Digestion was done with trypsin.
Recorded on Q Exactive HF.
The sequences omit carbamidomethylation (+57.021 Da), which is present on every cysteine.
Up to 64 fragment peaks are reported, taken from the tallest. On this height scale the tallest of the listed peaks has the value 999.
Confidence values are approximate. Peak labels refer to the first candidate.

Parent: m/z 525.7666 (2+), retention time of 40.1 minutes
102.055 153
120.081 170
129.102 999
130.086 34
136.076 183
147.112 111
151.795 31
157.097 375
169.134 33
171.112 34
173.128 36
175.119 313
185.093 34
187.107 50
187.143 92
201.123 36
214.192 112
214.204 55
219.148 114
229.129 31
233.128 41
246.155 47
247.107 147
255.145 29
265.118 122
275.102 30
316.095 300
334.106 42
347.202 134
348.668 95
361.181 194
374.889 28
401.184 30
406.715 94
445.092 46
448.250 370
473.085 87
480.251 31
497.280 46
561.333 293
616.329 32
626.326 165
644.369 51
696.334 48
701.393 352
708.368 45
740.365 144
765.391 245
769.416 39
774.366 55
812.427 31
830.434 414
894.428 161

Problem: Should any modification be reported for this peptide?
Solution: Yes, this peptide carries oxidation on M5.

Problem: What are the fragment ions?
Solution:
y1 175.119
y2 246.155
y3 347.202
y4 448.250
y5 561.333
y6 708.368
y7 765.391
y8 894.428
b2 157.097
y2-17 229.129
y6-64 644.369
y7-64 701.393
y8-64 830.434
a2 129.102
internal EGM(ox)-18 316.095
internal EGM(ox) 334.106
imm E 102.055

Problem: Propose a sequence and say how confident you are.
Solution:
* GVEGM(ox)ITTAR (secure)

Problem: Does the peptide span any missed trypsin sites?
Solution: Count: 0.